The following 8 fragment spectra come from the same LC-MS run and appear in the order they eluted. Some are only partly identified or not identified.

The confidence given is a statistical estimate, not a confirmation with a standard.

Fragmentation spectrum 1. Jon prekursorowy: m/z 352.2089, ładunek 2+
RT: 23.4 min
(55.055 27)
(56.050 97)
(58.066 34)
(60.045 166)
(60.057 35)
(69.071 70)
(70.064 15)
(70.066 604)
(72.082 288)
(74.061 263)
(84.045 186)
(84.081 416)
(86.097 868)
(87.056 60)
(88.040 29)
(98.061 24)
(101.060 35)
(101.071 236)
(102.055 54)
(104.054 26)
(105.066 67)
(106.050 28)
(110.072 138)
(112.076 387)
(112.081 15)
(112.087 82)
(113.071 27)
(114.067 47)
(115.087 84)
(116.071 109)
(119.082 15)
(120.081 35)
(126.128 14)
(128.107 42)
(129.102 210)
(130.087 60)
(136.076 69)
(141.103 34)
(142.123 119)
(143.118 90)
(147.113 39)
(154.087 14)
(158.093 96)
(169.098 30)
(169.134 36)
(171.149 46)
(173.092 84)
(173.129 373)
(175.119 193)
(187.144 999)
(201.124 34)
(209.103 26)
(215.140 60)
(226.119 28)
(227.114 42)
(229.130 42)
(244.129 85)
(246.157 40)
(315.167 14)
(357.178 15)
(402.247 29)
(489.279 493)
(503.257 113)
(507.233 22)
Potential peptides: no reliable match

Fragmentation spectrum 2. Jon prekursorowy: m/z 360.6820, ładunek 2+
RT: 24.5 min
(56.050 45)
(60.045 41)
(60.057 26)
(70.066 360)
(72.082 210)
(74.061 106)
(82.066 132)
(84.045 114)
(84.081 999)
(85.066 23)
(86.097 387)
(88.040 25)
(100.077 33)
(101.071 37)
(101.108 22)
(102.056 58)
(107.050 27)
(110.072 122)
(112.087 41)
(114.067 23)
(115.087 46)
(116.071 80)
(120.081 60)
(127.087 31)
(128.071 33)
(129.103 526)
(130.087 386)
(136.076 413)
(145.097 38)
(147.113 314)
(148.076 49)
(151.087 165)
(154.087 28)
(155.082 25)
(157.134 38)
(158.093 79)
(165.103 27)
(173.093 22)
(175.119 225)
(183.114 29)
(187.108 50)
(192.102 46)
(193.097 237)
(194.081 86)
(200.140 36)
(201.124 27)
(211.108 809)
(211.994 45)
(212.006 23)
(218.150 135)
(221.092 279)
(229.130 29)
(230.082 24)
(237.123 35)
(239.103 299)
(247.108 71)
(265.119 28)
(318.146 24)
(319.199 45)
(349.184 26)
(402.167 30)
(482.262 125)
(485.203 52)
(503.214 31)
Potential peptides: no confident match

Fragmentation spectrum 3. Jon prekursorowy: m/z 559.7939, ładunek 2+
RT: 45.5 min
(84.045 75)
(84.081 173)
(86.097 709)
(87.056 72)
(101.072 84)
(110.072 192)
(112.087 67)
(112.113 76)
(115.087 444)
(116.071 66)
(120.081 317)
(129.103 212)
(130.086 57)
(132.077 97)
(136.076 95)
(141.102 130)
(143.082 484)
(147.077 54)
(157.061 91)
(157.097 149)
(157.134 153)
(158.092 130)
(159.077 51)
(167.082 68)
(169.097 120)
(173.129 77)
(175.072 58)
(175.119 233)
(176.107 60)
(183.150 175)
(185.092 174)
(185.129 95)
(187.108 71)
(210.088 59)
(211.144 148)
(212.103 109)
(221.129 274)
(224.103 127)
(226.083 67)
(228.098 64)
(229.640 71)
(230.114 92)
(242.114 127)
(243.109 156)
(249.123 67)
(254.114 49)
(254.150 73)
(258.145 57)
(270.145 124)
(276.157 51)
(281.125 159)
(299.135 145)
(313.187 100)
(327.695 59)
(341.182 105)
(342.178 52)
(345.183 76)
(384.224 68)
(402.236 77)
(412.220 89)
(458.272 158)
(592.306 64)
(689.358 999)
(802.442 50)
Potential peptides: {"TSQLTAQQNK": 0.45}
Marked peaks:
(84.045 75) (Imm-Q-NH3)
(84.081 173) (Imm-K-NH3)
(86.097 709) (Imm-L/I)
(87.056 72) (Imm-N)
(101.072 84) (Imm-Q)
(110.072 192) (?)
(112.087 67) (?)
(112.113 76) (?)
(115.087 444) (?)
(116.071 66) (?)
(120.081 317) (?)
(129.103 212) (y1-H2O)
(130.086 57) (y1-NH3)
(132.077 97) (?)
(136.076 95) (?)
(141.102 130) (?)
(143.082 484) (?)
(147.077 54) (?)
(157.061 91) (?)
(157.097 149) (?)
(157.134 153) (?)
(158.092 130) (?)
(159.077 51) (?)
(167.082 68) (?)
(169.097 120) (?)
(173.129 77) (?)
(175.072 58) (?)
(175.119 233) (?)
(176.107 60) (?)
(183.150 175) (?)
(185.092 174) (?)
(185.129 95) (?)
(187.108 71) (?)
(210.088 59) (?)
(211.144 148) (?)
(212.103 109) (?)
(221.129 274) (?)
(224.103 127) (?)
(226.083 67) (?)
(228.098 64) (?)
(229.640 71) (?)
(230.114 92) (?)
(242.114 127) (?)
(243.109 156) (?)
(249.123 67) (?)
(254.114 49) (?)
(254.150 73) (?)
(258.145 57) (?)
(270.145 124) (?)
(276.157 51) (?)
(281.125 159) (?)
(299.135 145) (b3-H2O)
(313.187 100) (?)
(327.695 59) (?)
(341.182 105) (?)
(342.178 52) (?)
(345.183 76) (y6(2+))
(384.224 68) (?)
(402.236 77) (?)
(412.220 89) (b4-H2O)
(458.272 158) (?)
(592.306 64) (?)
(689.358 999) (y6)
(802.442 50) (y7)

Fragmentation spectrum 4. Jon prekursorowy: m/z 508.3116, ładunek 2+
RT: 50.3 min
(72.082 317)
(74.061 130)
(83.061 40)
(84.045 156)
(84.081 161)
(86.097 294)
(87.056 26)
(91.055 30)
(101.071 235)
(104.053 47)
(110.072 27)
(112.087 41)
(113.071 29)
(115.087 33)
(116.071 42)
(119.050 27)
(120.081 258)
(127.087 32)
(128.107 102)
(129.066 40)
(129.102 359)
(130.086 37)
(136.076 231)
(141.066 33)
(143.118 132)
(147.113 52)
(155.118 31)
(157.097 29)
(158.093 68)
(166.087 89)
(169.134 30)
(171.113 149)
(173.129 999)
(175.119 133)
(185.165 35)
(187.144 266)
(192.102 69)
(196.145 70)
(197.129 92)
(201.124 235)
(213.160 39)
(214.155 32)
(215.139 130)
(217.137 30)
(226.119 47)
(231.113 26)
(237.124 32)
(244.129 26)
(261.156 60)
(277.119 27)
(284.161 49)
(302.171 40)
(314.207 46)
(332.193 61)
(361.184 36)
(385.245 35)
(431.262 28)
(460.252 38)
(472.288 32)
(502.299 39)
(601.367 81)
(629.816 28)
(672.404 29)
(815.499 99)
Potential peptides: {"LSTLQLVKN": 0.35}
Marked peaks:
(72.082 317) (Imm-V)
(74.061 130) (Imm-T)
(83.061 40) (?)
(84.045 156) (Imm-Q-NH3)
(84.081 161) (Imm-K-NH3)
(86.097 294) (Imm-L/I)
(87.056 26) (Imm-N)
(91.055 30) (?)
(101.071 235) (Imm-Q)
(104.053 47) (?)
(110.072 27) (?)
(112.087 41) (?)
(113.071 29) (?)
(115.087 33) (?)
(116.071 42) (?)
(119.050 27) (?)
(120.081 258) (?)
(127.087 32) (?)
(128.107 102) (?)
(129.066 40) (?)
(129.102 359) (?)
(130.086 37) (?)
(136.076 231) (?)
(141.066 33) (?)
(143.118 132) (?)
(147.113 52) (?)
(155.118 31) (?)
(157.097 29) (?)
(158.093 68) (?)
(166.087 89) (?)
(169.134 30) (?)
(171.113 149) (?)
(173.129 999) (a2)
(175.119 133) (?)
(185.165 35) (?)
(187.144 266) (?)
(192.102 69) (?)
(196.145 70) (?)
(197.129 92) (?)
(201.124 235) (b2)
(213.160 39) (?)
(214.155 32) (?)
(215.139 130) (?)
(217.137 30) (?)
(226.119 47) (?)
(231.113 26) (?)
(237.124 32) (?)
(244.129 26) (y2-NH3)
(261.156 60) (y2)
(277.119 27) (?)
(284.161 49) (b3-H2O)
(302.171 40) (b3)
(314.207 46) (?)
(332.193 61) (?)
(361.184 36) (?)
(385.245 35) (?)
(431.262 28) (?)
(460.252 38) (?)
(472.288 32) (?)
(502.299 39) (?)
(601.367 81) (y5)
(629.816 28) (?)
(672.404 29) (?)
(815.499 99) (y7)

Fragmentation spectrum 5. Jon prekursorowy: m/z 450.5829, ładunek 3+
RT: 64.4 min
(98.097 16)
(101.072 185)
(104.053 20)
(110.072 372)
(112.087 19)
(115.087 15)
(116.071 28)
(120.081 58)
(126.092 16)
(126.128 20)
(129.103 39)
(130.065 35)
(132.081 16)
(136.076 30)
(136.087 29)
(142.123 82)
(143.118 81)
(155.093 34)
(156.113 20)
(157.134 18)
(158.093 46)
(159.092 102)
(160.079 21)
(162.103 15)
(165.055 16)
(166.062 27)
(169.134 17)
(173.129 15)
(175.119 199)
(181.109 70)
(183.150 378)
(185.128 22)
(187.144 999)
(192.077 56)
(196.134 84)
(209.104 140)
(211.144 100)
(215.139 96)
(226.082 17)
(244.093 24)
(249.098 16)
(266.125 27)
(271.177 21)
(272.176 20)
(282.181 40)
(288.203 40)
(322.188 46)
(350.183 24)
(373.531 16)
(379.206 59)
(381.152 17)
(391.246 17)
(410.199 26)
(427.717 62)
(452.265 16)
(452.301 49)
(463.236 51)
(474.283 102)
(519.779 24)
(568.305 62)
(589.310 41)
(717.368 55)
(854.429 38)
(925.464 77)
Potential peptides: {"TLPIAHQDWLR": 0.99}
Modified residues: none | Precursor mass error: +1.3 ppm | Intensity explained: 79% | Backbone bonds with an ion: 9 of 10 | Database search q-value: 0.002
Marked peaks:
(98.097 16) (?)
(101.072 185) (Imm-Q)
(104.053 20) (?)
(110.072 372) (Imm-H)
(112.087 19) (Imm-R-NH3)
(115.087 15) (?)
(116.071 28) (?)
(120.081 58) (?)
(126.092 16) (?)
(126.128 20) (?)
(129.103 39) (?)
(130.065 35) (?)
(132.081 16) (?)
(136.076 30) (?)
(136.087 29) (?)
(142.123 82) (?)
(143.118 81) (?)
(155.093 34) (?)
(156.113 20) (?)
(157.134 18) (int(IA-CO))
(158.093 46) (y1-NH3)
(159.092 102) (Imm-W)
(160.079 21) (?)
(162.103 15) (?)
(165.055 16) (?)
(166.062 27) (?)
(169.134 17) (?)
(173.129 15) (?)
(175.119 199) (y1)
(181.109 70) (int(AH-CO))
(183.150 378) (int(LP-CO))
(185.128 22) (int(IA))
(187.144 999) (a2)
(192.077 56) (?)
(196.134 84) (?)
(209.104 140) (int(AH))
(211.144 100) (int(LP))
(215.139 96) (b2)
(226.082 17) (?)
(244.093 24) (int(QD))
(249.098 16) (?)
(266.125 27) (int(HQ))
(271.177 21) (y2-NH3)
(272.176 20) (?)
(282.181 40) (int(PIA))
(288.203 40) (y2)
(322.188 46) (int(IAH))
(350.183 24) (y5-H2O(2+))
(373.531 16) (?)
(379.206 59) (y9(3+))
(381.152 17) (int(HQD))
(391.246 17) (?)
(410.199 26) (?)
(427.717 62) (y6(2+))
(452.265 16) (?)
(452.301 49) (?)
(463.236 51) (y7(2+))
(474.283 102) (y3)
(519.779 24) (y8(2+))
(568.305 62) (y9(2+))
(589.310 41) (y4)
(717.368 55) (y5)
(854.429 38) (y6)
(925.464 77) (y7)

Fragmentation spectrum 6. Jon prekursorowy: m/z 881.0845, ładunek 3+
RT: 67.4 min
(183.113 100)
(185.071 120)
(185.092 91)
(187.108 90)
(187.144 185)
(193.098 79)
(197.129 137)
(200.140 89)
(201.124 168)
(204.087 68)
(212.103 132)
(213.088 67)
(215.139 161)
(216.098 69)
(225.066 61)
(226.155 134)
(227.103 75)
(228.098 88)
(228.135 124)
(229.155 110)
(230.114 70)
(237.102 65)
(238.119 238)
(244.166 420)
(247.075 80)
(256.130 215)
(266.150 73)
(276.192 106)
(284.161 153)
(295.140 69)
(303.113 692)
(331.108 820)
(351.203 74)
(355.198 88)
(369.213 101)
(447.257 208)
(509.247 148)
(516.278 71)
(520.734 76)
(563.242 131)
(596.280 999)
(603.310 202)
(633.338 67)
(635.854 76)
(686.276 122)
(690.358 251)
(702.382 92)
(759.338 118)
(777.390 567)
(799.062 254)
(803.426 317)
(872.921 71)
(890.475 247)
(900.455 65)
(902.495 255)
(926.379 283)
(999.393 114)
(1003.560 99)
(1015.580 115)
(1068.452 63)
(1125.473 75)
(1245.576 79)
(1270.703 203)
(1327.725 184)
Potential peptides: {"WSGGSDYFDLWGPGTLVTVSSGQPK": 0.90}
Modified residues: none | Precursor mass error: -6.8 ppm | Intensity explained: 20% | Backbone bonds with an ion: 9 of 24 | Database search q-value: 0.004
Marked peaks:
(183.113 100) (?)
(185.071 120) (?)
(185.092 91) (?)
(187.108 90) (?)
(187.144 185) (?)
(193.098 79) (?)
(197.129 137) (?)
(200.140 89) (?)
(201.124 168) (?)
(204.087 68) (?)
(212.103 132) (?)
(213.088 67) (?)
(215.139 161) (?)
(216.098 69) (?)
(225.066 61) (?)
(226.155 134) (y2-H2O)
(227.103 75) (?)
(228.098 88) (?)
(228.135 124) (?)
(229.155 110) (?)
(230.114 70) (?)
(237.102 65) (?)
(238.119 238) (?)
(244.166 420) (y2)
(247.075 80) (?)
(256.130 215) (?)
(266.150 73) (?)
(276.192 106) (?)
(284.161 153) (?)
(295.140 69) (?)
(303.113 692) (?)
(331.108 820) (?)
(351.203 74) (?)
(355.198 88) (y3-NH3)
(369.213 101) (?)
(447.257 208) (?)
(509.247 148) (?)
(516.278 71) (y5)
(520.734 76) (?)
(563.242 131) (?)
(596.280 999) (?)
(603.310 202) (y6)
(633.338 67) (?)
(635.854 76) (y13(2+))
(686.276 122) (?)
(690.358 251) (?)
(702.382 92) (y7)
(759.338 118) (?)
(777.390 567) (?)
(799.062 254) (?)
(803.426 317) (y8)
(872.921 71) (?)
(890.475 247) (?)
(900.455 65) (?)
(902.495 255) (y9)
(926.379 283) (?)
(999.393 114) (?)
(1003.560 99) (?)
(1015.580 115) (y10)
(1068.452 63) (?)
(1125.473 75) (?)
(1245.576 79) (?)
(1270.703 203) (y13)
(1327.725 184) (y14)

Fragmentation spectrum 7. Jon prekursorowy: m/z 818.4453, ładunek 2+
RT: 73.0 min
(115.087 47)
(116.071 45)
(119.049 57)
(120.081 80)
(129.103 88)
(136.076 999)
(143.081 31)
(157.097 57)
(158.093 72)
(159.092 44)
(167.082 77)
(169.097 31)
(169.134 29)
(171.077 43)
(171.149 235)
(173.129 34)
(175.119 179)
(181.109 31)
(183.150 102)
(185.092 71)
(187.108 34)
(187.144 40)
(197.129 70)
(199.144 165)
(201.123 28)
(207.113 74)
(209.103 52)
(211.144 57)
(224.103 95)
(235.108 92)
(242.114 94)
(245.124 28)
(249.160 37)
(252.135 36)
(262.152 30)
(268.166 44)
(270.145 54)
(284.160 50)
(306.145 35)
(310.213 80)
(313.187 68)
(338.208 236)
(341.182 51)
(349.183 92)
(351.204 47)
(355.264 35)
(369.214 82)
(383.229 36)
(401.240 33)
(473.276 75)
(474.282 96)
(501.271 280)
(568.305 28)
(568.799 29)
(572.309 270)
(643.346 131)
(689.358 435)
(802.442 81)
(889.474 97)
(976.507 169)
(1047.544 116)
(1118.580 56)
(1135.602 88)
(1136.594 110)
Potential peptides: {"VVSTLPIAHQ[Deamidated]DWLR": 0.30, "LPGVSRSGFSSISVSR": 0.15}
Different peptides fit this precursor.
Marked peaks, assuming the first:
(115.087 47) (?)
(116.071 45) (?)
(119.049 57) (?)
(120.081 80) (?)
(129.103 88) (?)
(136.076 999) (?)
(143.081 31) (?)
(157.097 57) (?)
(158.093 72) (y1-NH3)
(159.092 44) (Imm-W)
(167.082 77) (?)
(169.097 31) (?)
(169.134 29) (?)
(171.077 43) (?)
(171.149 235) (a2)
(173.129 34) (?)
(175.119 179) (y1)
(181.109 31) (?)
(183.150 102) (?)
(185.092 71) (?)
(187.108 34) (?)
(187.144 40) (?)
(197.129 70) (?)
(199.144 165) (b2)
(201.123 28) (?)
(207.113 74) (?)
(209.103 52) (?)
(211.144 57) (?)
(224.103 95) (?)
(235.108 92) (?)
(242.114 94) (?)
(245.124 28) (?)
(249.160 37) (?)
(252.135 36) (?)
(262.152 30) (?)
(268.166 44) (b3-H2O)
(270.145 54) (?)
(284.160 50) (?)
(306.145 35) (?)
(310.213 80) (?)
(313.187 68) (?)
(338.208 236) (?)
(341.182 51) (?)
(349.183 92) (?)
(351.204 47) (?)
(355.264 35) (?)
(369.214 82) (b4-H2O)
(383.229 36) (?)
(401.240 33) (?)
(473.276 75) (?)
(474.282 96) (y3)
(501.271 280) (?)
(568.305 28) (?)
(568.799 29) (y9(2+))
(572.309 270) (?)
(643.346 131) (?)
(689.358 435) (?)
(802.442 81) (?)
(889.474 97) (?)
(976.507 169) (?)
(1047.544 116) (?)
(1118.580 56) (y9-H2O)
(1135.602 88) (?)
(1136.594 110) (y9)

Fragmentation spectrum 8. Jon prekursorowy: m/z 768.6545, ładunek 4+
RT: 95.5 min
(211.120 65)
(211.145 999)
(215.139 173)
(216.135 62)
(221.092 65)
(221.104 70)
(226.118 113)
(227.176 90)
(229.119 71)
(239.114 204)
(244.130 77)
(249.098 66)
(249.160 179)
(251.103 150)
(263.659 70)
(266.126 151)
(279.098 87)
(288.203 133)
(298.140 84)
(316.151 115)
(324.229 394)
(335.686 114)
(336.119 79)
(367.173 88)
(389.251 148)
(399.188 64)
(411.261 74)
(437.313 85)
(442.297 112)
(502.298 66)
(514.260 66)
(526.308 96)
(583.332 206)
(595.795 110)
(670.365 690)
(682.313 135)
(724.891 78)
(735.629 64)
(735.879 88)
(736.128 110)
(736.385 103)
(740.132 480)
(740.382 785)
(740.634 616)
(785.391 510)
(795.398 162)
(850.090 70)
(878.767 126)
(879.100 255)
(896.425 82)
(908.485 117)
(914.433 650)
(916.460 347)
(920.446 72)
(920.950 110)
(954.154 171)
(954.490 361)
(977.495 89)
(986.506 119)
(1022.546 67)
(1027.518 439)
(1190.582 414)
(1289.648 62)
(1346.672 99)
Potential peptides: {"IPLLSDLTHQISKDYGVYLEDSGHTLR via the M+1 peak": 0.99}
Modified residues: none | Intensity explained: 87% | Backbone bonds with an ion: 16 of 26 | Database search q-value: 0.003
Marked peaks:
(211.120 65) (int(TH-CO))
(211.145 999) (b2)
(215.139 173) (int(LT))
(216.135 62) (int(SK))
(221.092 65) (int(YG))
(221.104 70) (int(TH-H2O))
(226.118 113) (?)
(227.176 90) (int(LL))
(229.119 71) (int(DL))
(239.114 204) (int(TH))
(244.130 77) (int(KD))
(249.098 66) (?)
(249.160 179) (?)
(251.103 150) (int(DY-CO))
(263.659 70) (y4(2+))
(266.126 151) (int(HQ))
(279.098 87) (int(DY))
(288.203 133) (y2)
(298.140 84) (int(LSD-H2O))
(316.151 115) (int(LSD))
(324.229 394) (b3)
(335.686 114) (y6(2+))
(336.119 79) (int(DYG))
(367.173 88) (int(THQ))
(389.251 148) (y3)
(399.188 64) (?)
(411.261 74) (int(PLLS))
(437.313 85) (b4)
(442.297 112) (?)
(502.298 66) (?)
(514.260 66) (y9(2+))
(526.308 96) (y4)
(583.332 206) (y5)
(595.795 110) (y10(2+))
(670.365 690) (y6)
(682.313 135) (?)
(724.891 78) (?)
(735.629 64) (?)
(735.879 88) (?)
(736.128 110) (?)
(736.385 103) (?)
(740.132 480) (y26(4+))
(740.382 785) (y26(4+) M+1)
(740.634 616) (y26(4+) M+2)
(785.391 510) (y7)
(795.398 162) (?)
(850.090 70) (?)
(878.767 126) (y23(3+))
(879.100 255) (y23(3+) M+1)
(896.425 82) (y8-H2O)
(908.485 117) (?)
(914.433 650) (y8)
(916.460 347) (y24(3+))
(920.446 72) (y16(2+))
(920.950 110) (y16(2+) M+1)
(954.154 171) (y25(3+))
(954.490 361) (y25(3+) M+1)
(977.495 89) (?)
(986.506 119) (y26(3+))
(1022.546 67) (b18(2+))
(1027.518 439) (y9)
(1190.582 414) (y10)
(1289.648 62) (y11)
(1346.672 99) (y12)

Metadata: The sample was obtained from Oryctolagus sp. 'Rabbit_OD'. The study characterises a rabbit SUMO-remnant antibody that enriches peptides carrying the NQTGG remnant. It uses de novo sequencing of the antibody after digestion with different proteases, and cross-linking of the antibody with NQTGG-containing peptides, to map the paratope and key residues in the complementarity-determining regions. Recorded for this sample: material: purified SUMO-remnant antibody; dose: 1 µg antibody; extract: AspN digest. Peptides were fragmented with HCD.